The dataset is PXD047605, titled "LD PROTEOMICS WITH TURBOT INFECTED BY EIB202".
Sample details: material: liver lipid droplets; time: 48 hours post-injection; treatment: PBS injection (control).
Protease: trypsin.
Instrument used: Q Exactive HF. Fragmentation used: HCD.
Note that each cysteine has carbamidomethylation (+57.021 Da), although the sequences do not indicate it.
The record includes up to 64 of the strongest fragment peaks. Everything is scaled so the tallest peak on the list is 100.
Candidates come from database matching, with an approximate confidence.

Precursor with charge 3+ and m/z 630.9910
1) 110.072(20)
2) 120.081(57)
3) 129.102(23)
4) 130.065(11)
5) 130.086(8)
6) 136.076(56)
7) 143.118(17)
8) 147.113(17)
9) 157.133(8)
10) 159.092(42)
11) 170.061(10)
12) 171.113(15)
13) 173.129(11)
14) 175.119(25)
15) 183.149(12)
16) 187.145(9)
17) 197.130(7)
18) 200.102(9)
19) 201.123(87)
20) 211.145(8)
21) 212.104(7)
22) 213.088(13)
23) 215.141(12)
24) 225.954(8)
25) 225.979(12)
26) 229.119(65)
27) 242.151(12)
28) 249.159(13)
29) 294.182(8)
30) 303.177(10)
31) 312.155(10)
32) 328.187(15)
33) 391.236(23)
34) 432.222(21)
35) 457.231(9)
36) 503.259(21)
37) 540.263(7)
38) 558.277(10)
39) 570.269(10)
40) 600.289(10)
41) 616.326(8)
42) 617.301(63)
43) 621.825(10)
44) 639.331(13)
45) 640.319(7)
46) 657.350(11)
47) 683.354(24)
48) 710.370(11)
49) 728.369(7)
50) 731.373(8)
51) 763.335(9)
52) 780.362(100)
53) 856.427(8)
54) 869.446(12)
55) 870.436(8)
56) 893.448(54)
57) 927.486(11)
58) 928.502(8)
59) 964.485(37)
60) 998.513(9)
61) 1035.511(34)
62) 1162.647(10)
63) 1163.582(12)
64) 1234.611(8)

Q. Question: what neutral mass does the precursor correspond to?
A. It comes to 1889.951 Da, via (m/z − 1.00728) × 3.

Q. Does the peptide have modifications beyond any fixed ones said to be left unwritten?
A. No modification to report.

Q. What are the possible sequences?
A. DLVETVAQAALYNAEGAR
Confidence: almost certain, 99%
Next best: none

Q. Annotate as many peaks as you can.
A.
immonium Y: 136.08
int. VA-CO: 143.12
int. VA: 171.11
y1: 175.12
int. AQ: 200.10
a2: 201.12
b2: 229.12
y3: 303.18
b3: 328.19
y4: 432.22
b4: 457.23
y5: 503.26
b5-H2O: 540.26
b5: 558.28
y6: 617.30
b6-H2O: 639.33
b6: 657.35
b7-H2O: 710.37
y7-NH3: 763.34
y7: 780.36
y8: 893.45
b9: 927.49
y9: 964.49
b10: 998.51
y10: 1035.51
y11: 1163.58
y12: 1234.61

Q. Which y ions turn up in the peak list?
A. y1, y3, y4, y5, y6, y7, y8, y9, y10, y11 and y12.

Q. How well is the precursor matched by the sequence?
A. The expected m/z is 630.9900, making the error +1.5 ppm.